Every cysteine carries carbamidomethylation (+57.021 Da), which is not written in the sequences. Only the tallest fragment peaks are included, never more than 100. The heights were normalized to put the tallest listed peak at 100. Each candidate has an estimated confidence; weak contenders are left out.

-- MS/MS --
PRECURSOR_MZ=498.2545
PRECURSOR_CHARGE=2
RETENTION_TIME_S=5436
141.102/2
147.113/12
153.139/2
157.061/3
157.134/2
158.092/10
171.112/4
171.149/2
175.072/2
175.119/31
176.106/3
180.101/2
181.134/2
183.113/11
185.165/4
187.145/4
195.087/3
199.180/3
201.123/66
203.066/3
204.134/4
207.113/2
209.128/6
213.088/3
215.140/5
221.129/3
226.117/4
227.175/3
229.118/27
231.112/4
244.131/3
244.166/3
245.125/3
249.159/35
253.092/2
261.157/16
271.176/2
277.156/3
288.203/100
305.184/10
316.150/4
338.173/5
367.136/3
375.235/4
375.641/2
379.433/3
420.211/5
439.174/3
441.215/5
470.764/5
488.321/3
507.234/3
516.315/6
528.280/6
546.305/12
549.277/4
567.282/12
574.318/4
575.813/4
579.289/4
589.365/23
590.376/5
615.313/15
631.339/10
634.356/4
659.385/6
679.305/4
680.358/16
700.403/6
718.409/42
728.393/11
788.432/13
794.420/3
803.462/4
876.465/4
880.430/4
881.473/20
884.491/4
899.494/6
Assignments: 147.113 is y1, 204.134 is y2, 305.184 is y3, 420.211 is y4, 567.282 is y5, 680.358 is y6, 203.066 is b2, 316.150 is b3, 549.277 is y5-H2O, 175.072 is a2
Putative peptide: SDILFDTGK
ID confidence: good
Next best: none found
Mods: none | Molecular formula: C44H70N10O16 | Precursor error: -2.7 ppm | Bond coverage: 7 of 8 | Precursor neutral mass: 994.494 Da | Residues whose order the peaks leave open: S1-D2

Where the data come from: Whole cell extracts or sucrose-gradient fractions digested with LysC/trypsin (iST PreOmics kit); nano-LC C18 with DMSO/formic acid gradients; data-dependent positive mode on Q Exactive (HCD) or LTQ Orbitrap Velos (CID); MaxQuant label-free quantification. Sample details: organism: Bdellovibrio bacteriovorus; material: cells; extract: whole cell extract; method: Q Exactive, HCD, 120 min gradient. Digested with trypsin. Fragmentation mode: HCD.